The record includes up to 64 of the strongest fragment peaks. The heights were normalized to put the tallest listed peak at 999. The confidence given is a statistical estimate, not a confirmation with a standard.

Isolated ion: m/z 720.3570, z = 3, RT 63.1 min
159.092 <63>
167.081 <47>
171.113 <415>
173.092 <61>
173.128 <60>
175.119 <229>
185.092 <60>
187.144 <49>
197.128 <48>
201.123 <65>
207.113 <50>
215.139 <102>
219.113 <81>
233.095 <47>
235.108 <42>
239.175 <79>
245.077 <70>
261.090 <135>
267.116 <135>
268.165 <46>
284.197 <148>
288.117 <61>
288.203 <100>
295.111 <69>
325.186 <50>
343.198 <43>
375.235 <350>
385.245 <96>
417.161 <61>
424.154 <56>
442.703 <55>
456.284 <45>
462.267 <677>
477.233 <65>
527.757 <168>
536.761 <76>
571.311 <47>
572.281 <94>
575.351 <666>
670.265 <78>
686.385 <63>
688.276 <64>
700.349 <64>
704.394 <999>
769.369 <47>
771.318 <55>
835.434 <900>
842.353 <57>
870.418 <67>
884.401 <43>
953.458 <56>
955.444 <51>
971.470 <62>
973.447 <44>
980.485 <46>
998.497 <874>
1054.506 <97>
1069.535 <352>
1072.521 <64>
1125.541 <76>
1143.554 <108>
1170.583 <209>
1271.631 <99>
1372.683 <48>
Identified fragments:
- y1+, 175.119
- y2+, 288.203
- y3+, 375.235
- y4+, 462.267
- y5+, 575.351
- y6+, 704.394
- y7+, 835.434
- y8+, 998.497
- y9+, 1069.535
- y10+, 1170.583
- y6-H2O+, 686.385
- y8-H2O+, 980.485
- b8-H2O+, 971.470
- b9-H2O+, 1072.521
- b9-H2O++, 536.761
- b10-H2O+, 1143.554
- b10-H2O++, 572.281
- b15-NH3++, 884.401
- TA internal, 173.092
- LS-CO internal, 173.128
- LS internal, 201.123
- AY-CO internal, 207.113
- ME-CO internal, 233.095
- AY internal, 235.108
- ME internal, 261.090
- YM-CO internal, 267.116
- YM internal, 295.111
- YME internal, 424.154
What it could be:
#1 (ac)-ITRDRSMSTAYMELSSLR (confidence 0.99)
Formula: C89H151N27O31S2; Calculated mass: 2158.0511 Da; Error: -0.9 ppm; Cleavages seen: 10 of 17; Protein match: Immunoglobulin heavy variable 1-45 (IGHV1-45, A0A0A0MS14); Protein positions: 89-106; Organism: Homo sapiens; Order taken from the database: I1-S8

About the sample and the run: The sample derives from Homo sapiens. Sample conditions: material: serum antibodies; clinical group: pemphigus; extract: desmoglein affinity-purified (bound) fraction; method: LC-MS/MS, Q Exactive Plus. The fragmentation method was HCD.